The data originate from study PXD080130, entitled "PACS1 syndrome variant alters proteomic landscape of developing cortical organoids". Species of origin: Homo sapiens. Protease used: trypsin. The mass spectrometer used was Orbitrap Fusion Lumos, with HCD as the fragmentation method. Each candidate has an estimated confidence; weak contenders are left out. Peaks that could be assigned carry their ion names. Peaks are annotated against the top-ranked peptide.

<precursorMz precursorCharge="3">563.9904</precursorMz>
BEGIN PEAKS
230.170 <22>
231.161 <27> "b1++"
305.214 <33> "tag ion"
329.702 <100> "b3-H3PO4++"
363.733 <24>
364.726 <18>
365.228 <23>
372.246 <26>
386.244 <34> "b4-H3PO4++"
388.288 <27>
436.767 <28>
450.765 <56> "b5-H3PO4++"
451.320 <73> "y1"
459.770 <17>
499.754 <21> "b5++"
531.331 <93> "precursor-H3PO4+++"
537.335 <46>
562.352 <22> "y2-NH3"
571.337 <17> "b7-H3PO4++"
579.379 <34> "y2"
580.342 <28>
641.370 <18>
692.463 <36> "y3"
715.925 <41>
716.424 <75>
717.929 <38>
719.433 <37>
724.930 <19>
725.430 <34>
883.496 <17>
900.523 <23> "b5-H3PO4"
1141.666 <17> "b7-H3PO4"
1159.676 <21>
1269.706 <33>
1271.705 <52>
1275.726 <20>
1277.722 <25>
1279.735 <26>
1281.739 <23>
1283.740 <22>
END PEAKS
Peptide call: [TMTpro]-RQS[Phospho]LELQK[TMTpro] (0.99)
Theoretical neutral mass: 1688.9472 Da
Intensity explained: 44%
Cleavages seen: 4 of 7
Protein: Tyrosine-protein kinase BAZ1B (BAZ1B, Q9UIG0)
Location: 1340-1347
Protein's organism: Homo sapiens
Order not fixed by the main ion series: Q2-E5